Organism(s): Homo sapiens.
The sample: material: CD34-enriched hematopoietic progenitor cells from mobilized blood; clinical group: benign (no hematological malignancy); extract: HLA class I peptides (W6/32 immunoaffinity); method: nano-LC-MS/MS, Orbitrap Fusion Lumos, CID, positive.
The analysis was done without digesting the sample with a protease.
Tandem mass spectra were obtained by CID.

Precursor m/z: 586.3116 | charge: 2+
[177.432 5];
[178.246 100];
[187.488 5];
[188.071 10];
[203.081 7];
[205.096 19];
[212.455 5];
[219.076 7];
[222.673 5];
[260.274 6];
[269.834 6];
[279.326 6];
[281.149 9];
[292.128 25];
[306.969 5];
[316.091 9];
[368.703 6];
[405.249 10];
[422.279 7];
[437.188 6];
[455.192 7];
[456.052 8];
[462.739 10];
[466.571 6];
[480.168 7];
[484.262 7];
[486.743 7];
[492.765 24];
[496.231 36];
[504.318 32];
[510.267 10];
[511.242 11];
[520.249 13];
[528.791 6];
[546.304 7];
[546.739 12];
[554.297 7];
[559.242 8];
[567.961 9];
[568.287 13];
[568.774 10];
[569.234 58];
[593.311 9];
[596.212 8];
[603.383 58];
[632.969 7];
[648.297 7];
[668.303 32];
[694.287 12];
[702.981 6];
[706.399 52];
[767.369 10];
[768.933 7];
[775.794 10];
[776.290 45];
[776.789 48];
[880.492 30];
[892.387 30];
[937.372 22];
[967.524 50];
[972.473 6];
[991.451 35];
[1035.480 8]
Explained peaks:
m/z 205.096: y1 +W
m/z 292.128: y2 +S
m/z 455.192: y3 +Y
m/z 569.234: y5 +GG
m/z 668.303: y6 +V
m/z 767.369: y7 +V
m/z 405.249: b3 +KIY
m/z 504.318: b4 +V
m/z 603.383: b5 +V
m/z 880.492: b8 +GGY
m/z 967.524: b9 +S
m/z 484.262: b9 2+
Match: KIYVVGGYSW (confident, 99%)
Cleavages seen: 6 of 9; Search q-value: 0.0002; Observed mass: 1170.609 Da; Order not fixed by the main ion series: K1-Y3